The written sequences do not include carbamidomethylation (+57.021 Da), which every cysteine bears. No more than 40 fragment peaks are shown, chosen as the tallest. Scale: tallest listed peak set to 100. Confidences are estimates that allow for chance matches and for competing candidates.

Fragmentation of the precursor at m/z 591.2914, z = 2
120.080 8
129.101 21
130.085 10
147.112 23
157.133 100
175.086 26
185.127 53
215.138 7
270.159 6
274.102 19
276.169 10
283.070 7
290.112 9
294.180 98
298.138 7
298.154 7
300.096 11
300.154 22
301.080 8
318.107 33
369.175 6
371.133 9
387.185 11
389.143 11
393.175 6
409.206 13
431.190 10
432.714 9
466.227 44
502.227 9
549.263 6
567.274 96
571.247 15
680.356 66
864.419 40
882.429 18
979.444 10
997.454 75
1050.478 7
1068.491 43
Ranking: {"LADW[Oxidation]LTGDFK": "90%"}
Monoisotopic mass: 1180.5764 Da
Error: -6.9 ppm
From protein: SusC-like TonB-dependent receptor (Fjoh_4814, A5FAF5)
Organism: Flavobacterium johnsoniae
Precursor neutral mass: 1180.568 Da
Residues the ladder does not order: none
What each peak is: y1 (147.112), y2 (294.180), y3 (409.206), y4 (466.227), y5 (567.274), y6 (680.356), y7 (882.429), y8 (997.454), y9 (1068.491), b2 (185.127), b3 (300.154), b4 (502.227), y1-H2O (129.101), y1-NH3 (130.085), y2-H2O (276.169), y5-H2O (549.263), y7-H2O (864.419), y7-H2O²⁺ (432.714), y8-H2O (979.444), y9-H2O (1050.478), a2 (157.133), internal LT (215.138), internal TGD (274.102), internal DW[Oxidation]-CO (290.112), internal DW[Oxidation] (318.107), internal LTGD (387.185), internal ADW[Oxidation] (389.143), internal DW[Oxidation]L (431.190), immonium F (120.080)

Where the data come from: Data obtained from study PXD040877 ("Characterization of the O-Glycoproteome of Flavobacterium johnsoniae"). Organism of origin: Flavobacterium johnsoniae UW101. Sample details: strain: UW101; material: soluble fraction; extract: SDS-PAGE gel bands, trypsin digest. Protease used: trypsin. The data come from Orbitrap Fusion Lumos.